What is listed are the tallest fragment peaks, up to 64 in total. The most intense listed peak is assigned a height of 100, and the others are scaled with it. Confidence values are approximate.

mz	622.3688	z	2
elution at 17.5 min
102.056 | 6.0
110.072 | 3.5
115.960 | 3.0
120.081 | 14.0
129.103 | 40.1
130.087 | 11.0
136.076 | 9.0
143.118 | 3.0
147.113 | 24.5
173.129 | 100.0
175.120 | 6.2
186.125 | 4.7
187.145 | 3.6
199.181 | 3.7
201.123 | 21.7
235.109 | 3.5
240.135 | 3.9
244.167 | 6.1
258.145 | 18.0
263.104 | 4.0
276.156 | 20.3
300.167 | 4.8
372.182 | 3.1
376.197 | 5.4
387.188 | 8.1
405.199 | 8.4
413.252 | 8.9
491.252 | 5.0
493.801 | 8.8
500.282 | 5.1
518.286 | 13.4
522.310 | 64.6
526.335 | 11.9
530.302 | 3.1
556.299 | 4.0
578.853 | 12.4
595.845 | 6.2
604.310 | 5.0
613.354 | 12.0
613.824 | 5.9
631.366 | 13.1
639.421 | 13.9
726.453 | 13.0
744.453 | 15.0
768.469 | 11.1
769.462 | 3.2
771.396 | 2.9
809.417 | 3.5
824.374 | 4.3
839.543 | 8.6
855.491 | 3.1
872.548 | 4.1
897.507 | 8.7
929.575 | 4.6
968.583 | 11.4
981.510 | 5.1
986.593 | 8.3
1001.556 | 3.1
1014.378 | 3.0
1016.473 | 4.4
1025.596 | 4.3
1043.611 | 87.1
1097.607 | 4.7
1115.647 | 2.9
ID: SIGGGKIIIEEK
Posterior probability: 0.99
Modified residues: none; Elemental formula: C55H98N14O18; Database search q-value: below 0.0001; Protein: Phosphoribosylamine--glycine ligase (purD, Q6M079); Protein positions: 184-195; Protein's organism: Methanococcus maripaludis; Observed mass: 1242.723 Da
Marked peaks: 102.06 [E immonium], 129.10 [y1-H2O], 130.09 [y1-NH3], 147.11 [y1], 173.13 [a2], 186.13 [int. GK], 201.12 [b2], 240.14 [b3-H2O], 258.15 [b3], 276.16 [y2], 300.17 [int. GGGK], 387.19 [y3-H2O], 405.20 [y3], 493.80 [y9(2+)], 500.28 [b6], 518.29 [y4], 522.31 [y10(2+)], 578.85 [y11(2+)], 631.37 [y5], 726.45 [b8], 744.45 [y6], 839.54 [b9], 872.55 [y7], 929.58 [y8], 968.58 [b10], 986.59 [y9], 1025.60 [y10-H2O], 1043.61 [y10]

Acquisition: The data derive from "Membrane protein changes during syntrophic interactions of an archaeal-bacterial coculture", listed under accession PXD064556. Organisms in this study: Nitratidesulfovibrio vulgaris str. Hildenborough and Methanococcus maripaludis S2. Experimental condition: treatment: monoculture; material: whole cells; medium: CCMA medium, anaerobic, 37 °C; time: stationary phase. Peptides were produced with trypsin as the protease. The fragmentation method was HCD, and the measurements were made on Orbitrap Exploris 480.